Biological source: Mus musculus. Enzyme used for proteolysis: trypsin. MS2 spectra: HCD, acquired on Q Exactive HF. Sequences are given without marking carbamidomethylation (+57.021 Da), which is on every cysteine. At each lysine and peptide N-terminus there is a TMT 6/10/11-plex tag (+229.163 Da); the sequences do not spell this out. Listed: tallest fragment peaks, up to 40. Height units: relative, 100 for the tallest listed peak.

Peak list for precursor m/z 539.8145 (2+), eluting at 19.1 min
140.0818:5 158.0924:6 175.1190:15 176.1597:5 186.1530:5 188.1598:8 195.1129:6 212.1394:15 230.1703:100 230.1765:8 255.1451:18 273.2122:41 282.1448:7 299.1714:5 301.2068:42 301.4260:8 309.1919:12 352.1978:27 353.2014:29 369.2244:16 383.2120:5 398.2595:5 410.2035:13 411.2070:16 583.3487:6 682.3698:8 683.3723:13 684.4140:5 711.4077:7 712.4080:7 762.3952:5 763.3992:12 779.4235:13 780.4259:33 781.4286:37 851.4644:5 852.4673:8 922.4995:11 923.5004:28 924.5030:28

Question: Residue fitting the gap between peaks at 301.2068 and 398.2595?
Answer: Difference 97.0527, in line with proline (P) (residue mass 97.0528).

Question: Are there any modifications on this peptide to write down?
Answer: No modifications to list.

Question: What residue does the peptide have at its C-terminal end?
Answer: Arginine, i.e. R.

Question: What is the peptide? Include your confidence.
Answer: APPSQPPR (prob. 98%)

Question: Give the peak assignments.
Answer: 175.12 is y1, 369.22 is y3, 301.21 is b1, 398.26 is b2, 158.09 is y1-NH3, 255.15 is y2-NH3, 352.20 is y3-NH3, 273.21 is a1, 282.14 is internal PPS, 410.20 is internal PPSQ, 230.17 is whole tag

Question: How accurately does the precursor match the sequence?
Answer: From the calculated m/z, 539.8140, an error of +1.0 ppm follows.